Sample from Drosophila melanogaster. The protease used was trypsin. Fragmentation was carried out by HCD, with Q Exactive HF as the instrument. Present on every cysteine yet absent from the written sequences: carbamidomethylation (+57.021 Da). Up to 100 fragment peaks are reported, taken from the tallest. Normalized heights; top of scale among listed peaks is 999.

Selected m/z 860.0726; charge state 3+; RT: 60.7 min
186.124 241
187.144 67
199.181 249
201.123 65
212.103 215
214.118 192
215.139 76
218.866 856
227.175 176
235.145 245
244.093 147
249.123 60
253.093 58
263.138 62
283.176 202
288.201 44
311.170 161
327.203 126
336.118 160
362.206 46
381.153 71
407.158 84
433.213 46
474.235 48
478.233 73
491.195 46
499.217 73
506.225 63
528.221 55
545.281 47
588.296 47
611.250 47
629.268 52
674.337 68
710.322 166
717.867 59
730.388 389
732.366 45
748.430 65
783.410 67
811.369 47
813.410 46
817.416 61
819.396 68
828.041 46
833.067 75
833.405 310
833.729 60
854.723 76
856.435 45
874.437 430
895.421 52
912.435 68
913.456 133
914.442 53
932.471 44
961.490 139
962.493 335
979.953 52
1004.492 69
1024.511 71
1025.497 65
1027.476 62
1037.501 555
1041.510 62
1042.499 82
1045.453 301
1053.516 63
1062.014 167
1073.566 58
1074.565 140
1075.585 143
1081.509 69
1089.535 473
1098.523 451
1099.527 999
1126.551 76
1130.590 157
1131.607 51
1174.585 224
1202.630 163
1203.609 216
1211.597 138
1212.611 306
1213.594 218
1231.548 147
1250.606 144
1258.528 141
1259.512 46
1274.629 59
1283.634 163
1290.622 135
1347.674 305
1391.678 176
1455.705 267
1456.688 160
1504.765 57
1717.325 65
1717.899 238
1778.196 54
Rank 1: DHQFTVTTDWPGGVYGSPTVNGSR
Est. probability: 99%
Calculated monoisotopic mass: 2577.1884 Da; Mass error: +2.9 ppm; Bond coverage: 12 of 23; Protein match: Sphingosine-1-phosphate lyase (Sply, Q9V7Y2); Neutral mass: 2577.196 Da; Order taken from the database: D1-H2, V6-D9, G12-V14, P18-V20, N21-R24
Peaks accounted for: y4 = 433.213; y7 = 730.388; y8 = 817.416; y9 = 874.437; y10 = 1037.501; y13 = 1250.606; y14 = 1347.674; y14++ = 674.337; y21++ = 1099.527; b2 = 253.093; b3 = 381.153; b4 = 528.221; b5 = 629.268; b9 = 1045.453; b10 = 1231.548; y9-H2O = 856.435; y12-H2O++ = 588.296; b5-H2O = 611.250; b6-H2O = 710.322; b7-H2O = 811.369; internal PGG = 212.103; internal GGV = 214.118; internal PGGV = 311.170; internal PGGVY = 474.235
Probably mixed in: VYGDAIGEENAFLYR, 2+, precursor 858.92. Ions: b2 = 263.138; b5 = 506.225; y6 = 783.410; y9 = 1098.523; y10 = 1211.597